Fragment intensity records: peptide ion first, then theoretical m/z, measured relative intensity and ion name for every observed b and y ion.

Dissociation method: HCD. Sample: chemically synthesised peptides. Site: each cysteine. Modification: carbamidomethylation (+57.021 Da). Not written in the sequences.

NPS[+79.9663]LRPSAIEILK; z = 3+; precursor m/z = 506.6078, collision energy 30
	147.113=846 y1
	212.103=115 b2
	260.197=269 y2
	324.647=115 b5(2+)
	373.281=231 y3
	435.768=538 y8(2+)
	502.324=500 y4
	513.819=385 y9(2+)
	570.361=1000 y10(2+)
	573.271=115 b10(2+)
	615.408=231 y5
	686.445=154 y6
	773.477=192 y7
	870.529=615 y8

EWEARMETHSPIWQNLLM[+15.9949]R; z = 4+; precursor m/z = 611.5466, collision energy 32
	175.119=290 y1
	218.123=30 y3(2+)
	322.154=280 y2
	435.238=1000 y3
	548.323=320 y4
	585.753=90 b9(2+)
	629.269=460 b10(2+)
	662.365=600 y5
	677.796=170 b11(2+)
	734.338=750 b12(2+)
	756.393=230 y12(2+)
	790.424=160 y6
	827.378=210 b13(2+)
	891.407=180 b14(2+)
	932.393=70 b7
	948.428=150 b15(2+)
	976.503=110 y7
	1033.441=90 b8
	1170.500=70 b9
	1257.532=100 b10

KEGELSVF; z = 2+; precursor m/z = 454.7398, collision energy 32
	166.086=1000 y1
	258.145=30 b2
	265.155=70 y2
	322.666=30 b6(2+)
	444.209=100 b4
	557.293=110 b5
	644.325=300 b6
	743.393=190 b7